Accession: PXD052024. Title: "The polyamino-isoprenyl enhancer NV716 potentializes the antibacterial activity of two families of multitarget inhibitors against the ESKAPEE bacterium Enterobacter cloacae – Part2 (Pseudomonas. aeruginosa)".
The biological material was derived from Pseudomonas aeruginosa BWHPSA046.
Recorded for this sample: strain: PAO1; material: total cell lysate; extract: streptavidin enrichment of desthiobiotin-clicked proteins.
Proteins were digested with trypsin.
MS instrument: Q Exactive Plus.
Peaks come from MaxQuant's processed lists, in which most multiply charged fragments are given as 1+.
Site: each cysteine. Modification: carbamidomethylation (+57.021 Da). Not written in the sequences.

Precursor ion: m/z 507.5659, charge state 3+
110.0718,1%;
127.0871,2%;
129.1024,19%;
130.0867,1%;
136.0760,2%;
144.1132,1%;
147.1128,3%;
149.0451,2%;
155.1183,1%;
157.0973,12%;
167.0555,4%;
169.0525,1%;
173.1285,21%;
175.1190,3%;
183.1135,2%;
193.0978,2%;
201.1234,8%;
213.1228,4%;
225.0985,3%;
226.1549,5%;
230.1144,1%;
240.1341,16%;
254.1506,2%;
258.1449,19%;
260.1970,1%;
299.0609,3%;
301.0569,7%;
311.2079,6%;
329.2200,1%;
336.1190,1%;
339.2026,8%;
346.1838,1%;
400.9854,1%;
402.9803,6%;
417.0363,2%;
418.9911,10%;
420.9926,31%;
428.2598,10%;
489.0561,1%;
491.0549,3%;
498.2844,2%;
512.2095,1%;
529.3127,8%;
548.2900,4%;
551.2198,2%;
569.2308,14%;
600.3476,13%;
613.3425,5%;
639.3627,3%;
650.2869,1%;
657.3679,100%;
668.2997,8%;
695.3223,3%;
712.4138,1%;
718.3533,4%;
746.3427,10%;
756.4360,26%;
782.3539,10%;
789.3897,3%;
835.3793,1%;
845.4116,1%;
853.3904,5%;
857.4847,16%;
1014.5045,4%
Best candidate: SHDTAGVASM(ox)CQLK
Estimated probability: 0.90
PTMs: oxidation on M10
Mass error: -0.0 ppm
Matched intensity: 18%
Cleavages seen: 9 of 13
Measured neutral mass: 1519.676 Da
Peptide ends: one end was not made by the enzyme
Order not shown by the fragments: S1-H2, D3-A5, C11-Q12
Matched peaks:
y1-H2O: 129.1024
b6: 569.2308
y6: 782.3539
b7: 668.2997
y7: 853.3904
y4: 548.2900
y6-CH4SO: 718.3533
y7-CH4SO: 789.3897
b2: 225.0985
y1: 147.1128
y5: 695.3223
b6-H2O: 551.2198
y1-NH3: 130.0867
b5: 512.2095
b7-H2O: 650.2869
imm. H: 110.0718
y7-H2O: 835.3793
y2: 260.1970